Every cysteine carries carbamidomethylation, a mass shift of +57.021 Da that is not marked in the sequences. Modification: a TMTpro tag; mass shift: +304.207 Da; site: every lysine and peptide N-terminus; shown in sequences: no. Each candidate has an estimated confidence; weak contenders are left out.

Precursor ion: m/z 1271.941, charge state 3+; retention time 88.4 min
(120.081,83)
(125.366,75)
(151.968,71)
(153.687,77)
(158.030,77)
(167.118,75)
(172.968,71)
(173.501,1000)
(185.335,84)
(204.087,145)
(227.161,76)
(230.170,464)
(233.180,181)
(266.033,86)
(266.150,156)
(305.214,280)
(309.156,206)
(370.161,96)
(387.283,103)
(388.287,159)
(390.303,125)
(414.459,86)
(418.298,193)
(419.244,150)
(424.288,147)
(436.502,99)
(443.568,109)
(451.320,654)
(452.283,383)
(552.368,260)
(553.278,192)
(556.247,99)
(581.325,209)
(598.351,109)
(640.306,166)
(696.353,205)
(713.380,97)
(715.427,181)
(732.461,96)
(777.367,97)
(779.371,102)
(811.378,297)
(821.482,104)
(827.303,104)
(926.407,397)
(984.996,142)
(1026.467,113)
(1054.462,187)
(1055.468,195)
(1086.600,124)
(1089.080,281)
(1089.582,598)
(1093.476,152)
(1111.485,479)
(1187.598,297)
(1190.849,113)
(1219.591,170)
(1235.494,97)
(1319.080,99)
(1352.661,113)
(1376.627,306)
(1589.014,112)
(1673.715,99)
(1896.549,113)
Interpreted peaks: 451.32: y1, 552.37: y2, 715.43: y3, 1086.60: y6, 1219.59: y18 2+, 452.28: b1, 581.33: b2, 696.35: b3, 811.38: b4, 926.41: b5, 1054.46: b6, 1111.49: b7, 1376.63: b10, 1187.60: y18-CH4SO 2+, 1093.48: b7-H2O, 424.29: a1, 1026.47: a6, 266.15: int(PPA), 309.16: int(PPN), 553.28: int(PPNPF), 640.31: int(PPNPFS), 120.08: immonium F, 305.21: intact tag, 1055.47: b6 M+1
Top candidate: FEDDDQGPPAPPNPFSHLM[+15.9949]EGELEEYTK
Confidence: high
Backbone bonds with an ion: 12 of 27
Protein match: Gamma-adducin (Add3, Q62847)
Organism: Rattus norvegicus
Order not fixed by the main ion series: P8-A10, P11-E22, L23-E25

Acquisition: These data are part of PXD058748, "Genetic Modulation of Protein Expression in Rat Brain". Sample: Rattus norvegicus. Conditions of this sample: material: whole brain. Proteolysis was carried out with trypsin. Fragmentation was carried out by HCD, with Orbitrap Fusion as the instrument.